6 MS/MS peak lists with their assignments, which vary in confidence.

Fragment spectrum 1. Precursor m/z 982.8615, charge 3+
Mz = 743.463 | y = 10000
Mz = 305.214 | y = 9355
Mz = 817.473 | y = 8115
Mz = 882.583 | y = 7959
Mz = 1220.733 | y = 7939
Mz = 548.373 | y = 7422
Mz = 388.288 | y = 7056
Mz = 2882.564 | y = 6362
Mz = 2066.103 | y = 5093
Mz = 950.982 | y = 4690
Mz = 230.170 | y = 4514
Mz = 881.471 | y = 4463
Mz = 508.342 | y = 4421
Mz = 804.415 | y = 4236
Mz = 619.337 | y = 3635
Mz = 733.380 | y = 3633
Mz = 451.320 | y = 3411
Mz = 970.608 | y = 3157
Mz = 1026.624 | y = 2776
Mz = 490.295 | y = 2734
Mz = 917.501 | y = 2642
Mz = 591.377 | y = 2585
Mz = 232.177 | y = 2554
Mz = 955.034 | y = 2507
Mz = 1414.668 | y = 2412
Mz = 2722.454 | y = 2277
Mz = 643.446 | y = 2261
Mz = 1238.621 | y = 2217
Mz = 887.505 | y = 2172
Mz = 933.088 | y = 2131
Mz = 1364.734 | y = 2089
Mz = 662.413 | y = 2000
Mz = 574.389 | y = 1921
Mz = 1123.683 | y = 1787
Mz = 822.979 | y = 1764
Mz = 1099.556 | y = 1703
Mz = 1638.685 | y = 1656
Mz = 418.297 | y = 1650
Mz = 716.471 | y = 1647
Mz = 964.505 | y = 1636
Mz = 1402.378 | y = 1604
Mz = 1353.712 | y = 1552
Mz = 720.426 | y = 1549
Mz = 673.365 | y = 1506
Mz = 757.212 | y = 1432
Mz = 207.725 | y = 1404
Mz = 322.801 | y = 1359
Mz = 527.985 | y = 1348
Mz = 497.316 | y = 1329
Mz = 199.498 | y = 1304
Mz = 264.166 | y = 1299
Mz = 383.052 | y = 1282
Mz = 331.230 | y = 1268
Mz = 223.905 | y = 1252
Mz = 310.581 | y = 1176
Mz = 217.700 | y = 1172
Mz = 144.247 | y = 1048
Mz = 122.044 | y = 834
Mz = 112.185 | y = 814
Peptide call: [TMTpro]-NAENAIE[Dehydrated]ALK[TMTpro]EYEPEM[Oxidation]GK[TMTpro] (80%); else [TMTpro]-NAENAIE[Dehydrated]ALK[TMTpro]EYEP[Oxidation]EMGK[TMTpro] (5%)
Fragment annotation, assuming the first: 451.32 -> y1; 508.34 -> y2; 881.47 -> y5; 490.30 -> b2; 619.34 -> b3; 733.38 -> b4; 804.42 -> b5; 917.50 -> b6; 822.98 -> b10(2+); 887.51 -> b11(2+); 2066.10 -> b13; 591.38 -> y3-64; 720.43 -> y4-64; 817.47 -> y5-64; 1238.62 -> y8-64; 305.21 -> whole tag

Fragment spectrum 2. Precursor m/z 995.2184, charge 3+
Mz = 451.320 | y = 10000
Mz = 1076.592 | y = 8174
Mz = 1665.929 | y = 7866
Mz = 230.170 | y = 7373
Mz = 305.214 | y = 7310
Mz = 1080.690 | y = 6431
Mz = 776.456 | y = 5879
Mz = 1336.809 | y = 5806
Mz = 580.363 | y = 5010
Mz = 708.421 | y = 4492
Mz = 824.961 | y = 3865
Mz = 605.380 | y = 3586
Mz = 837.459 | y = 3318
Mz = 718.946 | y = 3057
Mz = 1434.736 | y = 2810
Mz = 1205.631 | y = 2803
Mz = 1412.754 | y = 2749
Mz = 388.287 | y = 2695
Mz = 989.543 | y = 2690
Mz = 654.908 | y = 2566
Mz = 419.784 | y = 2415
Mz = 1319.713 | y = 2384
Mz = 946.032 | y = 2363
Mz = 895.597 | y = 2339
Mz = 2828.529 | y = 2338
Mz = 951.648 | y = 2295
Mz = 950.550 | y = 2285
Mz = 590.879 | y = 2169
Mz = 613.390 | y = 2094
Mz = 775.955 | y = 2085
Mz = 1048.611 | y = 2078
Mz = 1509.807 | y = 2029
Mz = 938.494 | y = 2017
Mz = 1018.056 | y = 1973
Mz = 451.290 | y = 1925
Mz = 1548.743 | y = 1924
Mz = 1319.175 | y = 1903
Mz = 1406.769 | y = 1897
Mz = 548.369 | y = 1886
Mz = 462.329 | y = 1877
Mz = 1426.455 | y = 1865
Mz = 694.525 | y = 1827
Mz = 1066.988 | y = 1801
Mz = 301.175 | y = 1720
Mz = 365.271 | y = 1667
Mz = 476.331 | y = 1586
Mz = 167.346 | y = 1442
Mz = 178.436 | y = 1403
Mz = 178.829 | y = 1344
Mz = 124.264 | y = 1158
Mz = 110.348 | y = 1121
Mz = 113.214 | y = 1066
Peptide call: [TMTpro]-TK[TMTpro]LEQQVDDLEGS[Dehydrated]LEQEK[TMTpro] (85%)
Error: +0.1 ppm
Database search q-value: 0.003
Fragment annotation: 451.32 -> y1; 580.36 -> y2; 708.42 -> y3; 837.46 -> y4; 950.55 -> y5; 1076.59 -> y7; 1205.63 -> y8; 419.78 -> b2(2+); 951.65 -> b3; 476.33 -> b3(2+); 1080.69 -> b4; 1336.81 -> b6; 775.96 -> b8(2+); 1665.93 -> b9; 824.96 -> b9-17(2+); 989.54 -> p-17(3+); 305.21 -> whole tag

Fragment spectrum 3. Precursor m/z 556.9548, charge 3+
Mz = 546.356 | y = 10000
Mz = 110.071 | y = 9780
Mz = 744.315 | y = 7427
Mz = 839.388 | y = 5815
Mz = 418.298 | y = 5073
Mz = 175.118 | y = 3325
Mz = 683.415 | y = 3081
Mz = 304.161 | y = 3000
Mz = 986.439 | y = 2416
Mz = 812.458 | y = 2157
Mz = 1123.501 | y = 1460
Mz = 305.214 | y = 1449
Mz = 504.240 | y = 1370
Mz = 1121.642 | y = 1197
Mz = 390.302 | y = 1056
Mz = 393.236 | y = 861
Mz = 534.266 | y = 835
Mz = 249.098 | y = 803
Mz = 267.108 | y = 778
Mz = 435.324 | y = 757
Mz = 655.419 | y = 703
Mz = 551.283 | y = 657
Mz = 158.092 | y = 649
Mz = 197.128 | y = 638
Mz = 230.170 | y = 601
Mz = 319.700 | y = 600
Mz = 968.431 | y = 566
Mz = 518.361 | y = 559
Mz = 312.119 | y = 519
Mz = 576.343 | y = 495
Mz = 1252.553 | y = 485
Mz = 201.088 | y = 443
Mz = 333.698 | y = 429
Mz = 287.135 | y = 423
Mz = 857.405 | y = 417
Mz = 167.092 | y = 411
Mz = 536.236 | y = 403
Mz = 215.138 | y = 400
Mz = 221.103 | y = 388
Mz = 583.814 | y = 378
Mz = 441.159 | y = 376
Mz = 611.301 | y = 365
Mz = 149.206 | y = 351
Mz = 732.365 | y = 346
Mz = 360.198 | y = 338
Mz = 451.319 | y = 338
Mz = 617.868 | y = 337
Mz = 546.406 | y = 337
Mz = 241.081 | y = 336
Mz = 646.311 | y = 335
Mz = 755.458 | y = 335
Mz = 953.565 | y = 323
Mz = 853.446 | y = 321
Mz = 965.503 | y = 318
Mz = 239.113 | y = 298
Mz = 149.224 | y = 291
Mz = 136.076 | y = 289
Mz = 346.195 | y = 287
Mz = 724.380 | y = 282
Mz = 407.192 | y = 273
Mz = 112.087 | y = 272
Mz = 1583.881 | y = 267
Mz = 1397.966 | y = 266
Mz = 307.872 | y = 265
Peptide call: [TMTpro]-IQHELEE[Dehydrated]AEER (35%); else [TMTpro]-IQHELE[Dehydrated]EAEER (25%); else [TMTpro]-LQHELE[Dehydrated]EAEER (25%)
Fragment annotation, assuming the first: 175.12 -> y1; 304.16 -> y2; 504.24 -> y4; 744.32 -> y6; 857.41 -> y7; 986.44 -> y8; 1123.50 -> y9; 418.30 -> b1; 546.36 -> b2; 683.42 -> b3; 812.46 -> b4; 158.09 -> y1-17; 287.14 -> y2-17; 839.39 -> y7-18; 968.43 -> y8-18; 333.70 -> b3-17(2+); 390.30 -> a1; 518.36 -> a2; 655.42 -> a3; 551.28 -> p-17(3+); 201.09 -> int AE; 239.11 -> int HE-28; 241.08 -> int EE[Dehydrated]; 249.10 -> int HE-18; 267.11 -> int HE; 312.12 -> int EE[Dehydrated]A; 441.16 -> int EE[Dehydrated]AE; 110.07 -> H immonium; 112.09 -> R-17 immonium; 305.21 -> whole tag

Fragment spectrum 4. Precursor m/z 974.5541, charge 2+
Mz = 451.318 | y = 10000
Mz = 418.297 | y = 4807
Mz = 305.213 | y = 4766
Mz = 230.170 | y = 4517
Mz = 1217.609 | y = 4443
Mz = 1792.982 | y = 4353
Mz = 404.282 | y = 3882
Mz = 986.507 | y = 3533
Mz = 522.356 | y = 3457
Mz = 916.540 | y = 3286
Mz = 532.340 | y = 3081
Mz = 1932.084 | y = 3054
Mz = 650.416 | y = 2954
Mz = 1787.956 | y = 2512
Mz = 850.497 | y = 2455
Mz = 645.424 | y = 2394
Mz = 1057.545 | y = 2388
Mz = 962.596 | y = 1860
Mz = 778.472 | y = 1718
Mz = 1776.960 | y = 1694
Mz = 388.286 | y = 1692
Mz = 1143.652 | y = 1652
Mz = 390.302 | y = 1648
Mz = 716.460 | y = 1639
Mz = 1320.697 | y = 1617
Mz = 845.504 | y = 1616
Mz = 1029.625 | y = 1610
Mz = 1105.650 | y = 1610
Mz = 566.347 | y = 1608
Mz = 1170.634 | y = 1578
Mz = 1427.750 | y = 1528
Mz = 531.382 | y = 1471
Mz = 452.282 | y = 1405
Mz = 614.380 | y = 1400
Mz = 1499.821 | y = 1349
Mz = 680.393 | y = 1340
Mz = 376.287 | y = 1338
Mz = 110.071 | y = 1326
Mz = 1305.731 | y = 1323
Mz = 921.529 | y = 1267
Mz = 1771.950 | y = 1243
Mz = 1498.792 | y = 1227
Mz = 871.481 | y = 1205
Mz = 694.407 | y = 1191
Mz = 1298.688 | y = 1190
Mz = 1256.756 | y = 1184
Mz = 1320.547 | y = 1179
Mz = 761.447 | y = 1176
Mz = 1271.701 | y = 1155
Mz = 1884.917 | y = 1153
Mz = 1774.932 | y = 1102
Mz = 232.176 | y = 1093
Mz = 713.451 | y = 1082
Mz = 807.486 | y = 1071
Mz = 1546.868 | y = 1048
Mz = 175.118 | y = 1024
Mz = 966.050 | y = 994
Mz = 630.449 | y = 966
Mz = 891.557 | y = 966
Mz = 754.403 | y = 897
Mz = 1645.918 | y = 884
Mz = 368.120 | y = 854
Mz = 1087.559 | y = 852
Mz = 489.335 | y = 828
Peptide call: [TMTpro]-LNDLE[Dehydrated]DALQQAK[TMTpro] (45%); else [TMTpro]-LND[Dehydrated]LEDALQQAK[TMTpro] (40%)
Fragment annotation, assuming the first: 451.32 -> y1; 522.36 -> y2; 650.42 -> y3; 778.47 -> y4; 891.56 -> y5; 962.60 -> y6; 418.30 -> b1; 532.34 -> b2; 871.48 -> b5; 986.51 -> b6; 1057.55 -> b7; 1170.63 -> b8; 1298.69 -> b9; 761.45 -> y4-17; 390.30 -> a1; 305.21 -> whole tag

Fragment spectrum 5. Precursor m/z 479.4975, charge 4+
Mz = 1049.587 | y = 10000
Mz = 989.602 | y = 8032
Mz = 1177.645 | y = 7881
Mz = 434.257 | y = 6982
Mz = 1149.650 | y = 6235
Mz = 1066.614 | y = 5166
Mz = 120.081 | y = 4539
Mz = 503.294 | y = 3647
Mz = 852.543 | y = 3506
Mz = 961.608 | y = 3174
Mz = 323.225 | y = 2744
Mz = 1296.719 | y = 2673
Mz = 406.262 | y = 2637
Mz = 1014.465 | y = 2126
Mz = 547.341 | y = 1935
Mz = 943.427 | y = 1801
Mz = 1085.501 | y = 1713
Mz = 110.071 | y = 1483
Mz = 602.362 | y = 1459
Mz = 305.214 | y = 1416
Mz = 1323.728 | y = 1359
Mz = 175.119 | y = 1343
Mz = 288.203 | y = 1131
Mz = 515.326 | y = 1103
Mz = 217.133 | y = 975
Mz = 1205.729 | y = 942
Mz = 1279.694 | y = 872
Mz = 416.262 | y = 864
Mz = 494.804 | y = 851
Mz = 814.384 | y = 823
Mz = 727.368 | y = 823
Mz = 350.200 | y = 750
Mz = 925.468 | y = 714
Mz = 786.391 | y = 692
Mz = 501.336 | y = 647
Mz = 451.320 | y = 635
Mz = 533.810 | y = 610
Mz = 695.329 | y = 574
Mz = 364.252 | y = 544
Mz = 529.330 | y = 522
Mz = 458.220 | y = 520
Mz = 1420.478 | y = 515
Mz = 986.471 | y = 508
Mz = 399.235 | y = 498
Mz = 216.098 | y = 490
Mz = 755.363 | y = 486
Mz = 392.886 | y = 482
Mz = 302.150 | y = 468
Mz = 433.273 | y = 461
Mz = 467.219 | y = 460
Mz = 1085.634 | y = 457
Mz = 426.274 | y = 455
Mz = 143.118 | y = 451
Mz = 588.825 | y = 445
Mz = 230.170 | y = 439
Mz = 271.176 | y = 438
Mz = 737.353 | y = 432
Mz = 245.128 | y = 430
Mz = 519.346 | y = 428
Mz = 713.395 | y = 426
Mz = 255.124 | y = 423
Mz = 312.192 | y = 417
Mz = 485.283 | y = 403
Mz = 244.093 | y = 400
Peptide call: [TMTpro]-EIDQEAAVEVSQLR and an aluminium ion in place of three protons (+23.958 Da), position not fixed by the fragments (90%)
Fragment annotation: 175.12 -> y1; 288.20 -> y2; 416.26 -> y3; 503.29 -> y4; 602.36 -> y5; 434.26 -> b1; 547.34 -> b2; 814.38 -> b4; 943.43 -> b5; 1014.47 -> b6; 1085.50 -> b7; 271.18 -> y2-17; 399.24 -> y3-17; 485.28 -> y4-18; 713.40 -> y6-18; 529.33 -> b2-18; 406.26 -> a1; 519.35 -> a2; 786.39 -> a4; 986.47 -> a6; 305.21 -> whole tag

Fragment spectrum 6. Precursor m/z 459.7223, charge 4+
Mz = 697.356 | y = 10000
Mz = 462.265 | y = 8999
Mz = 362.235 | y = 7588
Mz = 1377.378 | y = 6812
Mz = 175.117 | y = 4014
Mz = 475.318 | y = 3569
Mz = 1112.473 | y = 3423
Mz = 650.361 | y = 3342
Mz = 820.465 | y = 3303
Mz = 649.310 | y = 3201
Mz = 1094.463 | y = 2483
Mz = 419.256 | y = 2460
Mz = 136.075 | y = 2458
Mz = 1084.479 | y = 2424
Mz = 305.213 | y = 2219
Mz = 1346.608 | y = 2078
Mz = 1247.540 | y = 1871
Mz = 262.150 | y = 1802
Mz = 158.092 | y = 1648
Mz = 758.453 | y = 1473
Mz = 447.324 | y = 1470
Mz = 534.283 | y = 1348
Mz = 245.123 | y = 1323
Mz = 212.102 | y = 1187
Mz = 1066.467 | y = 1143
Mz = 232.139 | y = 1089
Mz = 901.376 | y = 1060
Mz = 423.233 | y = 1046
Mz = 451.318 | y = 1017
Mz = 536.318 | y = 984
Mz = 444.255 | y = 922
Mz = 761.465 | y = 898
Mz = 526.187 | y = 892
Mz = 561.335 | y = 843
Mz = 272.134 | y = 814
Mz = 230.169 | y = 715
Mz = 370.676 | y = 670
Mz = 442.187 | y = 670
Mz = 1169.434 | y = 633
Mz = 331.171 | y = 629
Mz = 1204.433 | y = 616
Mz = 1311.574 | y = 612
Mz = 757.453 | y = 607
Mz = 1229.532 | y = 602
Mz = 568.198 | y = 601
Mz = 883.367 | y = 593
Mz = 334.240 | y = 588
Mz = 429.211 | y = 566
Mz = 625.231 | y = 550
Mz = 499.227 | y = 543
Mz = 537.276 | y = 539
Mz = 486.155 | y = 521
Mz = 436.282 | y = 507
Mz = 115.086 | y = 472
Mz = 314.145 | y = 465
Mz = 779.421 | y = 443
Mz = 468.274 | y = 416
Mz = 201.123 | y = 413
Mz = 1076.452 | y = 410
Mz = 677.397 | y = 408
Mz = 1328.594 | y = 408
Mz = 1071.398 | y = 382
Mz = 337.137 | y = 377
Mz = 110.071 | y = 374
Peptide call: [TMTpro]-GGDDLDPNYVLSSR plus an aluminium ion in place of three protons (+23.958 Da), site not determined (90%)
Fragment annotation: 175.12 -> y1; 262.15 -> y2; 462.27 -> y4; 561.34 -> y5; 362.24 -> b1; 419.26 -> b2; 534.28 -> b3; 901.38 -> b6; 1112.47 -> b8; 158.09 -> y1-17; 245.12 -> y2-17; 331.17 -> y3-18; 444.26 -> y4-18; 883.37 -> b6-18; 1094.46 -> b8-18; 334.24 -> a1; 1084.48 -> a8; 136.08 -> Y immonium; 305.21 -> whole tag

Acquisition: Sample source (organism): Mus musculus. The protease used was trypsin. The instrument used was Orbitrap Fusion Lumos.